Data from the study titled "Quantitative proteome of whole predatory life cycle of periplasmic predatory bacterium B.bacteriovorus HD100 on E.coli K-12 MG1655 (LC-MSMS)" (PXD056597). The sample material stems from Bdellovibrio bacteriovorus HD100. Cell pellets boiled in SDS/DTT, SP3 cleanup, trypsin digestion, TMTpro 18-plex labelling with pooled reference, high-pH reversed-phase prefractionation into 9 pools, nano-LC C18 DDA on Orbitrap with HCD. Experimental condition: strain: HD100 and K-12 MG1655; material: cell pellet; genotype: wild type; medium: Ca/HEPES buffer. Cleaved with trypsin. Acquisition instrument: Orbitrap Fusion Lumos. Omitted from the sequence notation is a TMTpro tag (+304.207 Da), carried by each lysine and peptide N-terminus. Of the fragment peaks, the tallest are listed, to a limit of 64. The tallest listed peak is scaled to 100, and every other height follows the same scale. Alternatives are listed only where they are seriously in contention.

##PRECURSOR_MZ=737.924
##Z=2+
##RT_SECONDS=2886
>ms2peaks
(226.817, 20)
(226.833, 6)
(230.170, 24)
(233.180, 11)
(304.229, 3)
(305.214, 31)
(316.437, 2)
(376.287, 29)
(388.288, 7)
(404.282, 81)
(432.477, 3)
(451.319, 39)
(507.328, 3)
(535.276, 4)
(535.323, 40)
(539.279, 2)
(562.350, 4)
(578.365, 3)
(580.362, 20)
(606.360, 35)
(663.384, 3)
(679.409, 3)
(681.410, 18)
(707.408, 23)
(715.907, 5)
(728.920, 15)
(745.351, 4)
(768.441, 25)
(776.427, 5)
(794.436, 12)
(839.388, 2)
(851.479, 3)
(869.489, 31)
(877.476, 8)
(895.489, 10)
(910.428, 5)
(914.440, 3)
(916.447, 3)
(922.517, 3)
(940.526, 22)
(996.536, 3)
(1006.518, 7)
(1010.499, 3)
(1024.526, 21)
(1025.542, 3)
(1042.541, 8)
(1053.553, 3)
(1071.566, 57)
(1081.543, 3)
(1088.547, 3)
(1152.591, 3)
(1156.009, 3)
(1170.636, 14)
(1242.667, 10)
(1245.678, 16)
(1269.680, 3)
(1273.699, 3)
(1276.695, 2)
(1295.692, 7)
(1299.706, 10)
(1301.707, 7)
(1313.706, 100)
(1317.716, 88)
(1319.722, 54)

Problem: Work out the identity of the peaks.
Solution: 451.319 y1 +K, 580.362 y2 +E, 681.410 y3 +T, 768.441 y4 +S, 869.489 y5 +T, 940.526 y6 +A, 1071.566 y7 +M, 404.282 b1 +V, 535.323 b2 +M, 606.360 b3 +A, 707.408 b4 +T, 794.436 b5 +S, 895.489 b6 +T, 1024.526 b7 +E, 562.350 y2-H2O, 851.479 y5-H2O, 922.517 y6-H2O, 1053.553 y7-H2O, 776.427 b5-H2O, 877.476 b6-H2O, 1006.518 b7-H2O, 376.287 a1, 507.328 a2, 578.365 a3, 679.409 a4, 996.536 a7, 728.920 parent-H2O(2+), 305.214 whole tag

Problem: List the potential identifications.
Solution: {"VMATSTEK": "almost certain, 99%"}

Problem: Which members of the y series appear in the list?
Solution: y1, y2, y3, y4, y5, y6 and y7.

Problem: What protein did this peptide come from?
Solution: Xanthine dehydrogenase, C-terminal subunit (xdhB, Q6MJY2), residues 494 to 501.

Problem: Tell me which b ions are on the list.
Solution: b1, b2, b3, b4, b5, b6 and b7.

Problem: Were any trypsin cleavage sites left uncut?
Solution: Zero missed sites.